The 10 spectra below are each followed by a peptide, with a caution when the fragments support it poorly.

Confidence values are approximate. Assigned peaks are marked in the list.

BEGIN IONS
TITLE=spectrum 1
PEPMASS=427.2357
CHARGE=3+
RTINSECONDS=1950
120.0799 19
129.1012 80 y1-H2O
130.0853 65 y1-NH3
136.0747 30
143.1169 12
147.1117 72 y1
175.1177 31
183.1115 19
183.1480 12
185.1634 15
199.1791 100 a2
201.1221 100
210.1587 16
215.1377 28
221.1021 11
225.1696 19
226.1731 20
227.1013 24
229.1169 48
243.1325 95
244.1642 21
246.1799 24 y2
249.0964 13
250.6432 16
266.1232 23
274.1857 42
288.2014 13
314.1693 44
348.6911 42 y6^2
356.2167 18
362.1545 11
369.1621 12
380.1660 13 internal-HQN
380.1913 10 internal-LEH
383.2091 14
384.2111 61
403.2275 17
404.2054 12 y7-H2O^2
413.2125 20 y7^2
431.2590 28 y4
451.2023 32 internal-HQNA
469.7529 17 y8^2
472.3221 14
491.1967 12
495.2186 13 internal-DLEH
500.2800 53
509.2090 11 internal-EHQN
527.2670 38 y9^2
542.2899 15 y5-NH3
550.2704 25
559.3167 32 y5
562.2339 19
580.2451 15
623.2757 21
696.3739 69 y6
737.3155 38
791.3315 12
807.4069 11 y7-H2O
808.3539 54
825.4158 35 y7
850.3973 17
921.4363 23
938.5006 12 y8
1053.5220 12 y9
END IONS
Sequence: LLDLEHQNAVK (prob. 99%)
Monoisotopic mass: 1278.6932 Da | Error: -6.2 ppm | Intensity explained: 41% | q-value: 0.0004 | Precursor neutral mass: 1278.685 Da

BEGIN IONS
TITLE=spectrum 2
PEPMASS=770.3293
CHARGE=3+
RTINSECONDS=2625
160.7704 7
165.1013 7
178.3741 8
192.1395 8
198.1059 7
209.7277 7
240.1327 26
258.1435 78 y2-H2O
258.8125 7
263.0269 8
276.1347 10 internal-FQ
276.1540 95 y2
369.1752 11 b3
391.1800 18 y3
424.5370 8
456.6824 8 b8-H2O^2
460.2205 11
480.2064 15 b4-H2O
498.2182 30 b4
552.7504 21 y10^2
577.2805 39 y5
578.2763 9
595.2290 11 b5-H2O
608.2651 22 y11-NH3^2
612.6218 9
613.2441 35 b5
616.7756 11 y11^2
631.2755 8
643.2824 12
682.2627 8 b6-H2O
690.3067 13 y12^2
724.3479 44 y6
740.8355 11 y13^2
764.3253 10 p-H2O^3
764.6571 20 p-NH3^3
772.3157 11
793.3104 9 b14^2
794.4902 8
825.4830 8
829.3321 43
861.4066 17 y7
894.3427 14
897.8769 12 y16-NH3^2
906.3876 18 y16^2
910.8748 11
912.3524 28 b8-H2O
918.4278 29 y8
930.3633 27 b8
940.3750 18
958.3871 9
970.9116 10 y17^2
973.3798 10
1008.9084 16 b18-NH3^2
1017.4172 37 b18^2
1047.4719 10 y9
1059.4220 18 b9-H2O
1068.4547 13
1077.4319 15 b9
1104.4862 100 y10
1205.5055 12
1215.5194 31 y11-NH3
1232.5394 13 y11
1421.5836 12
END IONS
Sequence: (pyro)-QEKEDSETFQGEGHFSVDEK (prob. 99%)
Monoisotopic mass: 2307.9768 Da | Error: -4.6 ppm | Intensity explained: 74% | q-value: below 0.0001 | Precursor neutral mass: 2307.966 Da

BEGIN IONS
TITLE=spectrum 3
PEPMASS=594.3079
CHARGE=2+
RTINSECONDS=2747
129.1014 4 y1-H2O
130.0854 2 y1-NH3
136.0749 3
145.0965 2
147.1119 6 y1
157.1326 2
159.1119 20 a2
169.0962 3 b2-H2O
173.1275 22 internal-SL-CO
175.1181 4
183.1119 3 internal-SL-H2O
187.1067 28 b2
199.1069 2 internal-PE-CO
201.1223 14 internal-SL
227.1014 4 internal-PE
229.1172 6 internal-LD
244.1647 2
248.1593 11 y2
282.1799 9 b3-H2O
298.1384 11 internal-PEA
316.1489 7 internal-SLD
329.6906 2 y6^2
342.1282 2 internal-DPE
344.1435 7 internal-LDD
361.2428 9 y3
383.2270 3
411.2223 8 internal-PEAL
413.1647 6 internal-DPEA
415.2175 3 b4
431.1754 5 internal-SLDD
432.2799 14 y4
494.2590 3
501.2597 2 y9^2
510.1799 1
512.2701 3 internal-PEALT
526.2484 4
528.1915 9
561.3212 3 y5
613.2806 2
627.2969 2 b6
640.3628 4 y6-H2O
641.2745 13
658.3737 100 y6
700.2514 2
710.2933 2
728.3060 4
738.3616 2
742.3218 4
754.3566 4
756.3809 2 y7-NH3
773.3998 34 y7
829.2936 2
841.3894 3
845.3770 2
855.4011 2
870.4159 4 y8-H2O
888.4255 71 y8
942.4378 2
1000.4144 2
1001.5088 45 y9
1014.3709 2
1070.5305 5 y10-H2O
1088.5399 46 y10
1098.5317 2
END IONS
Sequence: VSLDDPEALTK (prob. 99%)
Monoisotopic mass: 1186.6081 Da | Error: -5.8 ppm | Intensity explained: 86% | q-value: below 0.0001 | Precursor neutral mass: 1186.601 Da

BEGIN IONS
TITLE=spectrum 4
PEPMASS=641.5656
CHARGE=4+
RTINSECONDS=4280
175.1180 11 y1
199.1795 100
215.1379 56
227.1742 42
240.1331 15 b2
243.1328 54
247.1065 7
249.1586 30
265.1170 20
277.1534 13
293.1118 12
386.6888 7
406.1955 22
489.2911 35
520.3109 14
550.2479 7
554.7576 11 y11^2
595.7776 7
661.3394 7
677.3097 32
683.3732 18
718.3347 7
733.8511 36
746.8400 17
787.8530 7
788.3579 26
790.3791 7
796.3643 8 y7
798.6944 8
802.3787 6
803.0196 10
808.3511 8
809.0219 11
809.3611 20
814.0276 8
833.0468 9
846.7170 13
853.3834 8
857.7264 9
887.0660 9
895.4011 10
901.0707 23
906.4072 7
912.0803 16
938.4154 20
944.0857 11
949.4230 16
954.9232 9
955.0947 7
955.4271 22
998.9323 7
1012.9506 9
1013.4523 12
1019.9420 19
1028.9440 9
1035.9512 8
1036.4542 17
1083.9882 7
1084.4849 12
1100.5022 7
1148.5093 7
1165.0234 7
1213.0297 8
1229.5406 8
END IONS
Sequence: (pyro)-QKQLLQELQESFGGPTGEHNSPR (prob. 60%); alternatively other (prob. 40%)
Precursor neutral mass: 2562.233 Da

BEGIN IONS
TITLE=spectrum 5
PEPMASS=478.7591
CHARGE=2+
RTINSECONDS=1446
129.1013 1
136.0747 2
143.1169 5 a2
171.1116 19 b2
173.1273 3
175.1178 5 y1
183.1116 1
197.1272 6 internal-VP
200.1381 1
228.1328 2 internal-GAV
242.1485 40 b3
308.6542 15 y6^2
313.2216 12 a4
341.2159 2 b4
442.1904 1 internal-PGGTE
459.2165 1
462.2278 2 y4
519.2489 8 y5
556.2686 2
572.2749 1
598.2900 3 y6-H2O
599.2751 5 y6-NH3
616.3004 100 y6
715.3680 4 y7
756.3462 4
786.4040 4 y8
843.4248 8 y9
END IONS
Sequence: LGAVPGGTER (prob. 99%)
Monoisotopic mass: 955.5087 Da | Error: -5.3 ppm | Intensity explained: 93% | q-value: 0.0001 | Precursor neutral mass: 955.504 Da

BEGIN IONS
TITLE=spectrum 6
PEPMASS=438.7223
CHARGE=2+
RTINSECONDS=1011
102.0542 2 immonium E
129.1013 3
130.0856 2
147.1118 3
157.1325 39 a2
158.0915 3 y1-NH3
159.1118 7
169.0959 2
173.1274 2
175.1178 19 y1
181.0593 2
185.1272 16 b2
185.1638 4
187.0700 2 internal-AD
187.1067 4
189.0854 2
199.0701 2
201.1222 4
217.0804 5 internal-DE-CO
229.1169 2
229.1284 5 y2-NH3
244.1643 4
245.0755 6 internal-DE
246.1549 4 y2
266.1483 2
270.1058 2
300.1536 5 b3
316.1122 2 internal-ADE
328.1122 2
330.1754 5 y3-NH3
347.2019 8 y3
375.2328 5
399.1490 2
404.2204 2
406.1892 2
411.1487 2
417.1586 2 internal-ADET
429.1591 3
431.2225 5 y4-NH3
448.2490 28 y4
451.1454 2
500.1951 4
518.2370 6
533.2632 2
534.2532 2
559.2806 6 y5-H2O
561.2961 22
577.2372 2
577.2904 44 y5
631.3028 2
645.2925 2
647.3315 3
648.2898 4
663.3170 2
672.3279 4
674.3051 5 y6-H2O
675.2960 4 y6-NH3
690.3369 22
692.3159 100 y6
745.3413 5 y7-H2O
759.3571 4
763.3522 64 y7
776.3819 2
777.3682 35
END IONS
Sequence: LADETTAR (prob. 99%)
Monoisotopic mass: 875.4349 Da | Error: -5.5 ppm | Intensity explained: 68% | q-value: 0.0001 | Precursor neutral mass: 875.430 Da

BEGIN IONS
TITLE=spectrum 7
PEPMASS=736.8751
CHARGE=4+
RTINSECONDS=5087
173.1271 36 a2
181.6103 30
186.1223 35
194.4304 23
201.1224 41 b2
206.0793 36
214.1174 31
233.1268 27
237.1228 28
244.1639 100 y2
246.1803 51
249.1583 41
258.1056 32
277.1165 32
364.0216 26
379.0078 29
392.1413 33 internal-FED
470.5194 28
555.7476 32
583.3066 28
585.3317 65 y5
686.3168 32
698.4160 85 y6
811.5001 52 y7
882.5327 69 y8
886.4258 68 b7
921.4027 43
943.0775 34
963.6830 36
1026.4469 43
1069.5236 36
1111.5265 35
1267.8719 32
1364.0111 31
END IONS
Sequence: SLEQIEWVNVVGEFEDSTALINNLPK (prob. 90%)
Monoisotopic mass: 2943.4866 Da | Error: -5.2 ppm | Intensity explained: 40% | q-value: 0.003 | Precursor neutral mass: 2943.471 Da

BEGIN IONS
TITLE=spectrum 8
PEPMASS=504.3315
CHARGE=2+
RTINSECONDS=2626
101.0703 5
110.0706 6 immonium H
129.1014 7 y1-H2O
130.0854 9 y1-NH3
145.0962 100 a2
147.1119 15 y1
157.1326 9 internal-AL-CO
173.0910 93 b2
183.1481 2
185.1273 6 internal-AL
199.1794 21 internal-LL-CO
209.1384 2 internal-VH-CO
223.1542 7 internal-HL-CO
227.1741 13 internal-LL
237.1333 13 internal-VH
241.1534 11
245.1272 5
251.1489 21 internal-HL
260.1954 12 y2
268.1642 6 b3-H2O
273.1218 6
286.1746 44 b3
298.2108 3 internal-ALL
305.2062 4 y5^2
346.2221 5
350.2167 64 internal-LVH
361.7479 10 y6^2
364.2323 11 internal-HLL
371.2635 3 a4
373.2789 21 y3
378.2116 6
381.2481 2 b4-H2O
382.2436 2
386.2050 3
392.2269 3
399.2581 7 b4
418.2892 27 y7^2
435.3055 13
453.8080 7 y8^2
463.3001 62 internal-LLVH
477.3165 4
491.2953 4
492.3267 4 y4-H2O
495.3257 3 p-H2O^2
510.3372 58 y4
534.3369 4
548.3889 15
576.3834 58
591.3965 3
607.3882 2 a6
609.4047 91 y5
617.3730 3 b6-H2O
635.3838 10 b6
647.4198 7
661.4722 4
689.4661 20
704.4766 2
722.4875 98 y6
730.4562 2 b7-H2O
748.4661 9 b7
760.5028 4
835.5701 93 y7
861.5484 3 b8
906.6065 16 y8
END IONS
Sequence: TALLVHLLK (prob. 99%)
Monoisotopic mass: 1006.6539 Da | Error: -5.4 ppm | Intensity explained: 84% | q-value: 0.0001 | Precursor neutral mass: 1006.648 Da

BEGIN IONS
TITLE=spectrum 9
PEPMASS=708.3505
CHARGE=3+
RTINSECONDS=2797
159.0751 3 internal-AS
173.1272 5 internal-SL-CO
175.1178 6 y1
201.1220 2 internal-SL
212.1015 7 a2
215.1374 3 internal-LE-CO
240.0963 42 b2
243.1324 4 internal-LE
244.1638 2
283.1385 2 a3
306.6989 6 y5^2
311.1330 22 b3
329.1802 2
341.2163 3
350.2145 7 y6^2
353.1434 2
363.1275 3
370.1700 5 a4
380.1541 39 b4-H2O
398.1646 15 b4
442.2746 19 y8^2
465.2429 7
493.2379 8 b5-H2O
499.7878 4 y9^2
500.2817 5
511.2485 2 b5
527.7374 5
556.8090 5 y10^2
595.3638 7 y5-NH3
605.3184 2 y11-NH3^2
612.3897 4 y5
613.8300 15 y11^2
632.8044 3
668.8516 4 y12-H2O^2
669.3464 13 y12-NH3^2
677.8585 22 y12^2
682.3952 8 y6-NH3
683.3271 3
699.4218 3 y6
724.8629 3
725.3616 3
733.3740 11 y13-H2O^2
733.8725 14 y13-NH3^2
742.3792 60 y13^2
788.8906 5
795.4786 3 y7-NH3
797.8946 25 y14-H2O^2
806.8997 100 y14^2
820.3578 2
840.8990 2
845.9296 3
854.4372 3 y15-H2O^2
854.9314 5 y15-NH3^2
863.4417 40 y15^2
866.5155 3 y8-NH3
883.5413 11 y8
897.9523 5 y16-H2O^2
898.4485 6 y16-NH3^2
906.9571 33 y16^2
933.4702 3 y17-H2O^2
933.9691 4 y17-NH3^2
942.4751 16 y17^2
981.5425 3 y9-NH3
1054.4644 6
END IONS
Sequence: (pyro)-QQASLEEQNNDALSPAIRR (prob. 99%)
Monoisotopic mass: 2122.0403 Da | Error: -5.0 ppm | Intensity explained: 91% | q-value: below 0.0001 | Precursor neutral mass: 2122.030 Da

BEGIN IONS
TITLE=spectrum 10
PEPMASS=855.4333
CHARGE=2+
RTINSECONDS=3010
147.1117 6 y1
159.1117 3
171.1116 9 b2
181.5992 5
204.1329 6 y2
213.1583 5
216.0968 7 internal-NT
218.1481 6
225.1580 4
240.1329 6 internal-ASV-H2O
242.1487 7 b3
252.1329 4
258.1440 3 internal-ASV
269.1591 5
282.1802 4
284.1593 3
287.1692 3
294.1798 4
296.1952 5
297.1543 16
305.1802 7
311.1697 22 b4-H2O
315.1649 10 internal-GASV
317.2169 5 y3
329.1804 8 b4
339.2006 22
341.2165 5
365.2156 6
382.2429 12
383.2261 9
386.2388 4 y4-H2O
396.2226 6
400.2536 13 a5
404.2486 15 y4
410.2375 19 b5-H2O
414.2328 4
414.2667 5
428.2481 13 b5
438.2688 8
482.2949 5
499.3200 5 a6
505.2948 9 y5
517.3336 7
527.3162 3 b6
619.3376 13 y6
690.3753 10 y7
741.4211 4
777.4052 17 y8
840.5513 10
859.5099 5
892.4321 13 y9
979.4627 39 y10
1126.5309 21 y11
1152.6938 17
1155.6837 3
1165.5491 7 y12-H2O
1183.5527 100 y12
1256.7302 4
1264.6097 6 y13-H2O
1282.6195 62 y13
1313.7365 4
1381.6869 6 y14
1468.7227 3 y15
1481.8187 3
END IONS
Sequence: LGASVVGFSDSANTSLGK (prob. 99%)
Monoisotopic mass: 1708.8632 Da | Error: -6.5 ppm | Intensity explained: 69% | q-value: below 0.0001 | Precursor neutral mass: 1708.852 Da

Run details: Digestion protease: trypsin. MS instrument: Orbitrap Fusion Lumos | fragmentation: HCD.